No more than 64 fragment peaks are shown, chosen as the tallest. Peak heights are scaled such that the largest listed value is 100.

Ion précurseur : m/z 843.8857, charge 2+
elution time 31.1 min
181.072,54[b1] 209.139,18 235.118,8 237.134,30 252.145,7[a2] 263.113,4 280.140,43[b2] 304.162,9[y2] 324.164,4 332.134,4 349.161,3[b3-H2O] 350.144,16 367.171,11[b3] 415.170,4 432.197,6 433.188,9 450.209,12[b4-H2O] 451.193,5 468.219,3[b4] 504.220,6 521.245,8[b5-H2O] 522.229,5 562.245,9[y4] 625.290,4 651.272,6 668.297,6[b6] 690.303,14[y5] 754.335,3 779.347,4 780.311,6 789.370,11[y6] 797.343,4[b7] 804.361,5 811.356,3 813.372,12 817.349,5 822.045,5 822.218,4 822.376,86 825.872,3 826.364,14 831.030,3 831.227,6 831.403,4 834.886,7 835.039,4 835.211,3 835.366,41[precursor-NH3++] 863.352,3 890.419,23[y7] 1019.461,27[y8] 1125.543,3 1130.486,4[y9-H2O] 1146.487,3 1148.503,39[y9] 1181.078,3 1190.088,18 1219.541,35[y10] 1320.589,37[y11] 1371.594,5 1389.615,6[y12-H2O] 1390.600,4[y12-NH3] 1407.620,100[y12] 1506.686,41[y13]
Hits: {"(+43.01)-HVSTAEETVQEEER": "90%"}
Modified residues: carbamylation on the N-terminus; Calculated mass: 1685.7493 Da; Mass error: +4.5 ppm; Cleavages seen: 11 of 13; Source protein: Sentrin-specific protease 1 (SENP1, Q9P0U3); Location: 178-191; Taxon: Homo sapiens; Precursor neutral mass: 1685.757 Da; Order not shown by the fragments: E13-R14

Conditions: The analysed material came from Homo sapiens. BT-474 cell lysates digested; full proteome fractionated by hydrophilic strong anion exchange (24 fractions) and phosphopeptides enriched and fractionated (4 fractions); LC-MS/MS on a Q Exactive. Sample conditions: strain: BT-474; material: cultured breast cancer cells; extract: full proteome, hydrophilic strong anion exchange fractionation; fraction: 20. The peptides result from digestion with trypsin. Spectra were acquired by HCD fragmentation.